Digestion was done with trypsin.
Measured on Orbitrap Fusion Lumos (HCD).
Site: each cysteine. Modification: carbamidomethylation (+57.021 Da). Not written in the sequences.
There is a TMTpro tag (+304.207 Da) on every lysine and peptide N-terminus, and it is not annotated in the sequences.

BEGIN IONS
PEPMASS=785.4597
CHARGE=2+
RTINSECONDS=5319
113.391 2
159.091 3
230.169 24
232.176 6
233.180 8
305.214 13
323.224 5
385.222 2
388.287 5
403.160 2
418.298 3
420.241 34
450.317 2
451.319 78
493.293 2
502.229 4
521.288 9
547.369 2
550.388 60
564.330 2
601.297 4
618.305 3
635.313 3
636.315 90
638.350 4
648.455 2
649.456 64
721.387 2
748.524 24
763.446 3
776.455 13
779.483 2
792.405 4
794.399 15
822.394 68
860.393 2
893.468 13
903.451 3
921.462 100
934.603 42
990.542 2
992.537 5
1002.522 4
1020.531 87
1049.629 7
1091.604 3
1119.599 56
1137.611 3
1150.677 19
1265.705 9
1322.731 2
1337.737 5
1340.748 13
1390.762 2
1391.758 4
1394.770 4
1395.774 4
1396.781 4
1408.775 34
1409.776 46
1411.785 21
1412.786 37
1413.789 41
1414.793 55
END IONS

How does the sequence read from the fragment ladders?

The precursor at m/z 785.4597 with charge 2+ has a neutral mass of 1568.905 Da.

Reading the y ions from the C-terminus, with water plus a proton (19.018) as the start:
y1 451.319: +432.301 = K(+304.21)
y2 550.388: +99.069 = V
y3 649.456: +99.068 = V
y4 748.524: +99.068 = V
y5 934.603: +186.079 = W
y6 1049.629: +115.026 = D
y7 1150.677: +101.048 = T
Final y -> MH+: 419.24 = D with the terminal +304.21

Stepping through the b ions from the N-terminus, beginning from a proton (1.007):
b1 420.241: +419.234 = D with the terminal +304.21
b2 521.288: +101.047 = T
b3 636.315: +115.027 = D
b4 822.394: +186.079 = W
b5 921.462: +99.068 = V
b6 1020.531: +99.069 = V
b7 1119.599: +99.068 = V
Gap between the last b ion and the whole peptide (MH+, less water): 432.30 = K(+304.21)

The peptide in the match is DTDWVVVK, at 1568.906 Da by calculation.

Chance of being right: 0.99
Annotation: y1 at 451.319 | y2 at 550.388 | y3 at 649.456 | y4 at 748.524 | y5 at 934.603 | y6 at 1049.629 | y7 at 1150.677 | b1 at 420.241 | b2 at 521.288 | b3 at 636.315 | b4 at 822.394 | b5 at 921.462 | b6 at 1020.531 | b7 at 1119.599 | b3-H2O at 618.305 | b5-H2O at 903.451 | b6-H2O at 1002.522 | a2 at 493.293 | a4 at 794.399 | a5 at 893.468 | a6 at 992.537 | a7 at 1091.604 | prec-H2O^2+ at 776.455 | internal WVV at 385.222 | internal TDW at 403.160 | internal TDWV at 502.229 | immonium W at 159.091 | tag ion at 305.214